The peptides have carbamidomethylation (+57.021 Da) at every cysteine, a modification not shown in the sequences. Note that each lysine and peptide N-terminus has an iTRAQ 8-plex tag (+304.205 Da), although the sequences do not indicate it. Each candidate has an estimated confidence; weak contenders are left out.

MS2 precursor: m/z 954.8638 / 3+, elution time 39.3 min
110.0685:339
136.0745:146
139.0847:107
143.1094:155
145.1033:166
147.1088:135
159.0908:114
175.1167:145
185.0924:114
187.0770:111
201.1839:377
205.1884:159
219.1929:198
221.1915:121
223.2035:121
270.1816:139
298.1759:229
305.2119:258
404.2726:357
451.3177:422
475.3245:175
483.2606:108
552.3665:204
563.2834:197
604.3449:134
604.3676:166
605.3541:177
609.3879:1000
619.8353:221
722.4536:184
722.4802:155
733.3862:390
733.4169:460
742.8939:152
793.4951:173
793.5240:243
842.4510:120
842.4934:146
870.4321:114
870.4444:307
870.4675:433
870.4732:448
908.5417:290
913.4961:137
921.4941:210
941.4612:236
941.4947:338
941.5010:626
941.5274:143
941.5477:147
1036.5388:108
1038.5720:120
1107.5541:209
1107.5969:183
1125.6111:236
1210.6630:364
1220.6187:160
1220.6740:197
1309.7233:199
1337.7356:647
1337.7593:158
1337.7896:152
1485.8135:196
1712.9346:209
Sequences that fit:
  VAEEHAPSIVFIDEIDAIGTK (99%)
PTMs: only the fixed ones
Calculated mass: 2861.5636 Da
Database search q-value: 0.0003
Protein: AAA+ ATPase domain-containing protein (PSMC1, A0ABI7X944)
Residues: 283-303
Measured neutral mass: 2861.570 Da
Fragment assignments:
m/z 609.3879: y3
m/z 1337.7356: b10
m/z 941.5010: b6
m/z 733.4169: b4
m/z 870.4675: b5
m/z 451.3177: y1
m/z 110.0685: immonium H
m/z 908.5417: y6
m/z 305.2119: whole tag
m/z 1125.6111: b8
m/z 298.1759: internal PSI
m/z 619.8353: b9²⁺
m/z 921.4941: b14²⁺
m/z 1107.5541: b8-H2O
m/z 1712.9346: b13
m/z 552.3665: y2
m/z 1220.6740: b9-H2O
m/z 475.3245: b2
m/z 793.4951: y5
m/z 604.3676: b3
m/z 722.4802: y4
m/z 742.8939: b11²⁺
m/z 1038.5720: b7
m/z 185.0924: internal PS

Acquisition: The specimen is from Felis catus. Sample details: time: 7 days post-infection. Digestion: trypsin. Mass spectrometer: TripleTOF 5600.